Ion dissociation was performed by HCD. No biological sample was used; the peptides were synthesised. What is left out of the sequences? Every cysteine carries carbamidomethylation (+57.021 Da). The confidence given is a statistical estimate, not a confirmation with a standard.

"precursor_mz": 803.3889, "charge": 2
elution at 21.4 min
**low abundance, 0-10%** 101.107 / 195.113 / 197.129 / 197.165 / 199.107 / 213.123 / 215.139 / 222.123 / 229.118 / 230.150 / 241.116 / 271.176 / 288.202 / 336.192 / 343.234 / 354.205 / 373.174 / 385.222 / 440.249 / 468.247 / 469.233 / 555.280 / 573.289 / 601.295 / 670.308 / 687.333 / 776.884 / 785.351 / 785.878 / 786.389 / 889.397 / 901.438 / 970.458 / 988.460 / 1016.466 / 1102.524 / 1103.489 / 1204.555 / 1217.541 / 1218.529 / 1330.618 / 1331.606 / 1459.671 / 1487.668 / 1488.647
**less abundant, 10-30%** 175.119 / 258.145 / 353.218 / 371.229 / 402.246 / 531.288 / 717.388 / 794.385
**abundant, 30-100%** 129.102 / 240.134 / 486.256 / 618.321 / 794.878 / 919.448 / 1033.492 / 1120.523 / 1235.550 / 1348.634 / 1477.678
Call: KEIDSNDSVSENLR [0.99]
Calculated monoisotopic mass: 1604.7642 Da
Precursor mass error: -0.6 ppm
Neutral mass: 1604.763 Da
Order taken from the database: D7-S8
Assigned peaks: 101.107 [a1], 175.119 [y1], 229.118 [int. ID], 230.150 [a2], 240.134 [b2-H2O], 241.116 [b2-NH3], 258.145 [b2], 271.176 [y2-NH3], 288.202 [y2], 343.234 [a3], 353.218 [b3-H2O], 354.205 [b3-NH3], 371.229 [b3], 385.222 [y3-NH3], 402.246 [y3], 468.247 [b4-H2O], 469.233 [b4-NH3], 486.256 [b4], 531.288 [y4], 555.280 [b5-H2O], 573.289 [b5], 601.295 [y5-NH3], 618.321 [y5], 670.308 [b6-NH3], 687.333 [b6], 717.388 [y6], 794.385 [precursor-H2O(2+)], 794.878 [precursor-NH3(2+)], 889.397 [b8], 901.438 [y8-H2O], 919.448 [y8], 988.460 [b9], 1016.466 [y9-NH3], 1033.492 [y9], 1103.489 [y10-NH3], 1120.523 [y10], 1217.541 [y11-H2O], 1218.529 [y11-NH3], 1235.550 [y11], 1330.618 [y12-H2O], 1331.606 [y12-NH3], 1348.634 [y12], 1459.671 [y13-H2O], 1477.678 [y13]